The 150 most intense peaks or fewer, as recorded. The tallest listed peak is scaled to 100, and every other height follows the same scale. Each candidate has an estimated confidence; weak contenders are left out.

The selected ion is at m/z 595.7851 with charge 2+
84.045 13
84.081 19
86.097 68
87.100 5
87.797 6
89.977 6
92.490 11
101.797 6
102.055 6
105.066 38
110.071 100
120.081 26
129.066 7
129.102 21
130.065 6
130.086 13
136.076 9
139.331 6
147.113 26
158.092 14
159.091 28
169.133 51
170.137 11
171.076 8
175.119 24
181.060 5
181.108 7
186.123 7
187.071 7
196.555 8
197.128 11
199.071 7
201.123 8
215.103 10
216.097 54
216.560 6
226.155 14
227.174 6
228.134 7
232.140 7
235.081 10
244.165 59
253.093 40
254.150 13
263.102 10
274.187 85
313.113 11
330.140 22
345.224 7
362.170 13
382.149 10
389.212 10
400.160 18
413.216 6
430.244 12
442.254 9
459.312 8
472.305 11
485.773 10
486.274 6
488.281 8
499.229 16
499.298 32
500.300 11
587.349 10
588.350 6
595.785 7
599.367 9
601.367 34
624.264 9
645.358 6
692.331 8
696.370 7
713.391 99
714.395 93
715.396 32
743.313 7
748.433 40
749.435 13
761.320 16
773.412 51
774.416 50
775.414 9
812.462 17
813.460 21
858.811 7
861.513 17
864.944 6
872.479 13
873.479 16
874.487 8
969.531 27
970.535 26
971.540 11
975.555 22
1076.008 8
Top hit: HDFVFDWPK
Posterior probability: 99%
Other possibilities: none
Modifications: none | Chemical formula: C59H75N13O14 | Source protein: UDP-glucuronosyltransferase (UGT1A1, A0A671XNX3) | Residues: 257-265 | Order not shown by the fragments: H1-D2, F5-D6
Labelled peaks: y1 (147.113), y2 (244.165), y3 (430.244), b2 (253.093), b3 (400.160), b4 (499.229), b6 (761.320), y1-H2O (129.102), y1-NH3 (130.086), y2-H2O (226.155), y3-NH3 (413.216), b2-H2O (235.081), b3-H2O (382.149), b6-H2O (743.313), parent++ (595.785), internal DFV (362.170), immonium K-NH3 (84.081), immonium H (110.071), immonium F (120.081), immonium W (159.091)

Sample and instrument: Derived from Sparus aurata. Sample conditions: material: liver; trial: overcrowding; time: 54 days. The enzyme used for digestion was trypsin. MS/MS acquired on Q Exactive.